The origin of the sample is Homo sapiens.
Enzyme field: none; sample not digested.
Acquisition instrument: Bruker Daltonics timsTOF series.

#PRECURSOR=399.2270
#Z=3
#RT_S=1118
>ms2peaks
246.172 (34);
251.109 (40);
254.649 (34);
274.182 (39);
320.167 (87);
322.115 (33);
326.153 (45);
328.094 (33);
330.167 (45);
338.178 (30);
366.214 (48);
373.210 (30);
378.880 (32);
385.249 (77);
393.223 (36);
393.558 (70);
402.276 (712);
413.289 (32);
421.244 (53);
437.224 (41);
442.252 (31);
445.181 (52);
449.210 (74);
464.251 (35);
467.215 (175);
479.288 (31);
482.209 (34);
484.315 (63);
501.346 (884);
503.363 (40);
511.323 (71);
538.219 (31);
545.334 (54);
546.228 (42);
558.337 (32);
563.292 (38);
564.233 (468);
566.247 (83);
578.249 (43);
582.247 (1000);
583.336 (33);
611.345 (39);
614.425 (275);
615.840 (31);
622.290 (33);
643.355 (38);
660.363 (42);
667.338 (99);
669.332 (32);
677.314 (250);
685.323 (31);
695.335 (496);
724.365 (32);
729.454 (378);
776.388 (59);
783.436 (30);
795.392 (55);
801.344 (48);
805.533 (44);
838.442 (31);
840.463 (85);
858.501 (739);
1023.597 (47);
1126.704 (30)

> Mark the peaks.
y2+: 274.182
b3-H2O+: 320.167
internal TVE: 330.167
b3+: 338.178
y3-NH3+: 385.249
p-H2O+++: 393.223
p-NH3+++: 393.558
y3+: 402.276
y7-NH3++: 421.244
internal TVED: 445.181
b4-H2O+: 449.210
b4+: 467.215
y8++: 479.288
y4-NH3+: 484.315
y4+: 501.346
b5-H2O+: 564.233
b5+: 582.247
y5+: 614.425
a6+: 667.338
b6-H2O+: 677.314
b6+: 695.335
y6+: 729.454
b7-H2O+: 776.388
y7-H2O+: 840.463
y7+: 858.501

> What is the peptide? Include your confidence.
HTVEDLVKVR (very strong)

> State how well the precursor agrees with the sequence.
Since the calculated m/z is 399.2313, the error works out to -10.8 ppm.

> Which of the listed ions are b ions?
b3, b4, b5 and b6.

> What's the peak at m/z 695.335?
m/z 695.335 is due to b6+, that is, the first 6 residues (HTVEDL), charge 1+.

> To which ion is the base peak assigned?
The peak at m/z 582.247 is the ion b5+, which here means the first 5 residues (HTVED), charge 1+.